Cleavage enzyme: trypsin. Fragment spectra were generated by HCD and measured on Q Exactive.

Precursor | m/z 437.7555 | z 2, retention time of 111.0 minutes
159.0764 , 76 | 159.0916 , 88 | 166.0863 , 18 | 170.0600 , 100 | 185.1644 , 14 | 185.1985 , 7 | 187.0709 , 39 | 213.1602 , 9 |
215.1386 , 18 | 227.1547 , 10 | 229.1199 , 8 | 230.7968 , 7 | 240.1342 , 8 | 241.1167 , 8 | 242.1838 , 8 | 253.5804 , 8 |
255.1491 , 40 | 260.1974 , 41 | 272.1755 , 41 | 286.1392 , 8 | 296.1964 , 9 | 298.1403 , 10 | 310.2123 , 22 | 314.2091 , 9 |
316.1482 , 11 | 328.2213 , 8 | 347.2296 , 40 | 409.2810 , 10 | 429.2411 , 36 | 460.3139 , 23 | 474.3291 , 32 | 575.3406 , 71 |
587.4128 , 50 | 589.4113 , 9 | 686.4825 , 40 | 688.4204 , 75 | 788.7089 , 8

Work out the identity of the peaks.
y2 +LK at 260.1974, y3 +S at 347.2296, y4 +I at 460.3139, y5 +D at 575.3406, y6 +L at 688.4204, a2 at 272.1755, precursor-NH3++ at 429.2411, internal LD at 229.1199, internal ISL-H2O at 296.1964, internal DIS-H2O at 298.1403, internal ISL at 314.2091, internal DIS at 316.1482, imm W at 159.0916

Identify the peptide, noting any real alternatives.
WLDISLK
Estimated confidence: 0.98
Lower-ranked matches: none in contention

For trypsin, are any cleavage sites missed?
None.

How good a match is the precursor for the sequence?
The theoretical value, m/z 437.7553, yields a relative error of +0.5 ppm.

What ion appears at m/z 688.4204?
That peak, m/z 688.4204, is y6: the last 6 residues (LDISLK), charge 1+.

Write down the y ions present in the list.
y2, y3, y4, y5 and y6.